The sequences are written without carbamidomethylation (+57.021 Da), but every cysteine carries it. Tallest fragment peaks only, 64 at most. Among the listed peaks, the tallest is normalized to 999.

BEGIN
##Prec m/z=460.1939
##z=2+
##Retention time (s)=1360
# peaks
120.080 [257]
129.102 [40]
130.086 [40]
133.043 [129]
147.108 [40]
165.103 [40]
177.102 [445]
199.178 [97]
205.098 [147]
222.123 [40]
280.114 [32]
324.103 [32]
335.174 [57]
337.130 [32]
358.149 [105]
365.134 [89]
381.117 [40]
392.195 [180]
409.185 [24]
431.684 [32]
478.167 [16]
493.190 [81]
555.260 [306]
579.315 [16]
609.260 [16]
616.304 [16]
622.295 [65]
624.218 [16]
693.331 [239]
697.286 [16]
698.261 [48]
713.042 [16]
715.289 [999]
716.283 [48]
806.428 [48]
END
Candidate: GFCYGGMK
Confidence in the match: confident
Modified residues: only the fixed ones | Elemental formula: C40H58N10O11S2 | Calculated mass: 918.3728 Da | Error: +0.5 ppm | Explained intensity: 74% | Organism: Cicer arietinum | Neutral mass: 918.373 Da | Order not shown by the fragments: G6-K8
Peaks accounted for: imm(F) (120.080), y1-H2O (129.102), y1-NH3 (130.086), imm(C(cam)) (133.043), a2 (177.102), b2 (205.098), internal CY (324.103), y3 (335.174), a3 (337.130), y6 2+ (358.149), y4 (392.195), y7 2+ (431.684), y5 (555.260), b6-H2O (624.218), y6-NH3 (698.261), y6 (715.289)

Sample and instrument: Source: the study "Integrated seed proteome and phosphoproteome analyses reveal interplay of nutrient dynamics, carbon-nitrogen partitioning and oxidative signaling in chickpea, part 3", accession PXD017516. The sample was obtained from Cicer arietinum. Enzyme used for proteolysis: trypsin. Tandem mass spectra were obtained on TripleTOF 6600.